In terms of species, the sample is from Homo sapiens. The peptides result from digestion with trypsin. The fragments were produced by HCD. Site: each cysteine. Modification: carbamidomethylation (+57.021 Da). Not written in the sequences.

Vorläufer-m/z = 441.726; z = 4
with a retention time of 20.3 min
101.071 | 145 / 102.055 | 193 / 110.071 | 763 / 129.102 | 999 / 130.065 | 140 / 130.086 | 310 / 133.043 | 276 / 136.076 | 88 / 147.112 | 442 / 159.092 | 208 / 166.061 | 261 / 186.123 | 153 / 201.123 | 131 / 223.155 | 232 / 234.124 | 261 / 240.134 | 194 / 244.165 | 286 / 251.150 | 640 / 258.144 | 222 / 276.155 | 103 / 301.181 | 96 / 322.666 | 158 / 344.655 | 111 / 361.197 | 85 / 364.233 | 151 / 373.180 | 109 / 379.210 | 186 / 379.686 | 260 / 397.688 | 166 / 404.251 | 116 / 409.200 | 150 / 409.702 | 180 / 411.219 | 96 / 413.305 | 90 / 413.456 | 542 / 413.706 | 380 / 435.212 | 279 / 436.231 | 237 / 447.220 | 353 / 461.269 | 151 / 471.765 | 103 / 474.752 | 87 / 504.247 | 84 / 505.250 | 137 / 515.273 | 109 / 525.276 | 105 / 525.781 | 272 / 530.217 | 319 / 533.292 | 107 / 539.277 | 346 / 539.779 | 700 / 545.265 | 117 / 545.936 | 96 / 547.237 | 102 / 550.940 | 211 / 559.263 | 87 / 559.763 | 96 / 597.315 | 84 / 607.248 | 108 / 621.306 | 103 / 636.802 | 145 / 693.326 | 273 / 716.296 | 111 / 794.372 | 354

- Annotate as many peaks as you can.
  147.112 (y1 +K) | 276.155 (y2 +E) | 404.251 (y3 +K) | 533.292 (y4 +E) | 693.326 (y5 +C) | 794.372 (y6 +T) | 397.688 (y6²⁺) | 447.220 (y7²⁺ +V) | 504.247 (y8²⁺ +N) | 636.802 (y10²⁺ +HQ) | 505.250 (y12³⁺ +LQ) | 550.940 (y13³⁺ +H) | 413.456 (y13⁴⁺) | 251.150 (b2 +LH) | 364.233 (b3 +L) | 379.210 (b6²⁺ +QHQ) | 436.231 (b7²⁺ +N) | 129.102 (y1-H2O) | 130.086 (y1-NH3) | 258.144 (y2-H2O) | 515.273 (y4-H2O) | 559.263 (y9-H2O²⁺) | 559.763 (y9-NH3²⁺) | 223.155 (a2) | 101.071 (Imm-Q) | 102.055 (Imm-E) | 110.071 (Imm-H) | 133.043 (Imm-C(cam)) | 413.706 (y13⁴⁺+i)

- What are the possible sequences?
  LHLQHQNVTCEKEK
Estimated confidence: secure